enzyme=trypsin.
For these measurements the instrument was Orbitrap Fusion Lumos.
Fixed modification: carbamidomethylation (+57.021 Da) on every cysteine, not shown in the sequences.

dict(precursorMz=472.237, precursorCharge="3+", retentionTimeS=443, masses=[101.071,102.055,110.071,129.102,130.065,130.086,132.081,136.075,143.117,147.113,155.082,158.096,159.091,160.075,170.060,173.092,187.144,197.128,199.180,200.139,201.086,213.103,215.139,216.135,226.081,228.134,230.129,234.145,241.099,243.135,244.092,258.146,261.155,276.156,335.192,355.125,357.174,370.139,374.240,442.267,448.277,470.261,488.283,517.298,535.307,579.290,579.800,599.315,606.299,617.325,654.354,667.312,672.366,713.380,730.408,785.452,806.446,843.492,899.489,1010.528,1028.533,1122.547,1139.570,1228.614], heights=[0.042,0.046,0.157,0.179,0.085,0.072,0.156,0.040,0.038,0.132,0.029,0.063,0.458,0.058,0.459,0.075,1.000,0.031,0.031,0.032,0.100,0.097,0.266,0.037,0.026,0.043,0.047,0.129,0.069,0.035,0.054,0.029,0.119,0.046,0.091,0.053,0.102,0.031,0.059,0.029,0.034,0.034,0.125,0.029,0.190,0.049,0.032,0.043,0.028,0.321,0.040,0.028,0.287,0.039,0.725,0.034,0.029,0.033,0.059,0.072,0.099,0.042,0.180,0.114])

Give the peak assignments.
147.113 = y1 +K | 234.145 = y2 +S | 335.192 = y3 +T | 448.277 = y4 +L | 535.307 = y5 +S | 672.366 = y6 +H | 785.452 = y7 +L | 899.489 = y8 +N | 1028.533 = y9 +E | 579.290 = y10²⁺ +E | 1228.614 = y11 +A | 129.102 = y1-H2O | 130.086 = y1-NH3 | 216.135 = y2-H2O | 517.298 = y5-H2O | 654.354 = y6-H2O | 1010.528 = y9-H2O | 1139.570 = y10-H2O | 606.299 = y11-NH3²⁺ | 230.129 = a2 | 357.174 = internal-ENL | 102.055 = imm E | 110.071 = imm H | 159.091 = imm W

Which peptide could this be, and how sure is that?
1. WAEENLHSLTSK | 0.99

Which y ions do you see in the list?
y1, y2, y3, y4, y5, y6, y7, y8, y9, y10 and y11.

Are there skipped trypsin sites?
No.

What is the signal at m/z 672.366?
What appears at m/z 672.366 is y6, namely the last 6 residues (HSLTSK), charge 1+.